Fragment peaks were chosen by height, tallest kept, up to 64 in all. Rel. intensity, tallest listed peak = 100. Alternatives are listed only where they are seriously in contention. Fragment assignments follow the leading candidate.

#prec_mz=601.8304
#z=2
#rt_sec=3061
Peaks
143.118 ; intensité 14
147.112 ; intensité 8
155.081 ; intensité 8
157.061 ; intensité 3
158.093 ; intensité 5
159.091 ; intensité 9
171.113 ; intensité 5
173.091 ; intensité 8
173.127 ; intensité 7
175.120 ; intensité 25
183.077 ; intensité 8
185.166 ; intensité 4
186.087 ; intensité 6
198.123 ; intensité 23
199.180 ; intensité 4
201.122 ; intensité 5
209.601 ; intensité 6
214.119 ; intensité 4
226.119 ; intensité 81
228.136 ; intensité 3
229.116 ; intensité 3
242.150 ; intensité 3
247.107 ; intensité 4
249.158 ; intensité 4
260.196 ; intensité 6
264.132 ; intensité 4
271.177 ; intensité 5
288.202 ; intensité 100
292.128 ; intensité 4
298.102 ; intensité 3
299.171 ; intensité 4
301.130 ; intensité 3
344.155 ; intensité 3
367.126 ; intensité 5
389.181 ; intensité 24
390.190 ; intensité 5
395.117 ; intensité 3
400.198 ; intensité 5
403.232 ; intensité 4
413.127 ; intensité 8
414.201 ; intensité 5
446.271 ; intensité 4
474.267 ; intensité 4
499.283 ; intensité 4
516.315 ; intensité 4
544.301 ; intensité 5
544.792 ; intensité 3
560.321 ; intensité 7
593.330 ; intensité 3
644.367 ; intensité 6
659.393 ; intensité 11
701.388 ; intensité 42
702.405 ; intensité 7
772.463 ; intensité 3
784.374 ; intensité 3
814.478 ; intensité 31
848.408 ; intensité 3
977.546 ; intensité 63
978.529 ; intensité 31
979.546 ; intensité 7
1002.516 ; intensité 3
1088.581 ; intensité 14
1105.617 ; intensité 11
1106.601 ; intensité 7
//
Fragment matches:
175.120: y1 +R
288.202: y2 +I
403.232: y3 +D
516.315: y4 +L
644.367: y5 +Q
701.388: y6 +G
814.478: y7 +L
977.546: y8 +Y
1105.617: y9 +Q
226.119: b2 +PQ
389.181: b3 +Y
158.093: y1-NH3
271.177: y2-NH3
499.283: y4-NH3
1088.581: y9-NH3
544.301: y9-H2O^2
544.792: y9-NH3^2
198.123: a2
143.118: int. LG-CO
171.113: int. LG
186.087: int. GQ
242.150: int. QL
264.132: int. QY-CO
292.128: int. QY
299.171: int. LGQ
414.201: int. GQLD
Best match: PQYLGQLDIR
P(correct): 99%
Modifications: none
Elemental formula: C54H87N15O16
Calculated monoisotopic mass: 1201.6455 Da
Bonds covered: 9 of 9
Source protein: Armadillo repeat-containing protein 12 (ARMC12, Q5T9G4)
Taxon: Homo sapiens
Neutral mass: 1201.646 Da
Peptide ends: one end was not made by the enzyme
Residues the ladder does not order: none

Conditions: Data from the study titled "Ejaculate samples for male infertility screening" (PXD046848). Sample from Homo sapiens. Sample details: material: spermatozoa; clinical group: healthy normozoospermic fertile. The protein sample was treated with trypsin for digestion. Mass spectrometer used: Q Exactive HF.